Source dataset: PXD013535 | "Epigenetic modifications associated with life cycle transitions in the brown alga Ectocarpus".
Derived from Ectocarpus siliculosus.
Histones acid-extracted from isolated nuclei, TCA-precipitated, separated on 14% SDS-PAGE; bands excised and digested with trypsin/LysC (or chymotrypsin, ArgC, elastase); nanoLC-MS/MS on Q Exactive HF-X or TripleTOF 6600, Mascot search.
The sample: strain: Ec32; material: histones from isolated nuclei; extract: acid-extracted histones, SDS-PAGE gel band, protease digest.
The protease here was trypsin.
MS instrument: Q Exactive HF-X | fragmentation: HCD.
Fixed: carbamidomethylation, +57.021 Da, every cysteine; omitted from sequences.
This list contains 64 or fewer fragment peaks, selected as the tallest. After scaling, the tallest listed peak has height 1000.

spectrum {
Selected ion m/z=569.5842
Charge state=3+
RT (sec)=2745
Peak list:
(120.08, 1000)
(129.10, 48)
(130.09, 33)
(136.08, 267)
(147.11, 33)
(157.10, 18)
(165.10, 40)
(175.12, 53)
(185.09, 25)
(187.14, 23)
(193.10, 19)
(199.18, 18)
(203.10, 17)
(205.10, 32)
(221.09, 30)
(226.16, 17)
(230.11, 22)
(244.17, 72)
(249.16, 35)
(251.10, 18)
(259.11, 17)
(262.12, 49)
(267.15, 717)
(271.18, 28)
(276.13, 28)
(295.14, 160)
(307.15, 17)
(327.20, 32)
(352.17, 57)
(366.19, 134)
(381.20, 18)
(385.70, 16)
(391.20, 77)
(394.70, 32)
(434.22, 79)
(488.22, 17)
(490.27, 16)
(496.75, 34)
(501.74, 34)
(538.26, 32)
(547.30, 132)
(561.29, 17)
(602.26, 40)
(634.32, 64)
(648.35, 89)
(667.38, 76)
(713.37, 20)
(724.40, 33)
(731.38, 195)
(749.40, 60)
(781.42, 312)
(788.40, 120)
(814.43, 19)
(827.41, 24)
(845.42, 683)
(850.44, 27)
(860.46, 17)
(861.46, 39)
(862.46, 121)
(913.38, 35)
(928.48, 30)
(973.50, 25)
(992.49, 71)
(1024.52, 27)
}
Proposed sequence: YGDDM(ox)TGTTTTLCVR, 0.99
Mods: oxidation on M5
Elemental formula: C68H111N19O28S2
Precursor mass error: +1.2 ppm
Intensity explained: 19%
Bonds covered: 7 of 14
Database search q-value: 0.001
Precursor neutral mass: 1705.731 Da
Order taken from the database: Y1-G2, D3-T8, C13-V14
Peak identities:
  136.08 Imm-Y
  175.12 y1
  193.10 a2
  221.09 b2
  366.19 y6-H2O²⁺
  434.22 y3
  547.30 y4
  648.35 y5
  731.38 y6-H2O
  749.40 y6
  850.44 y7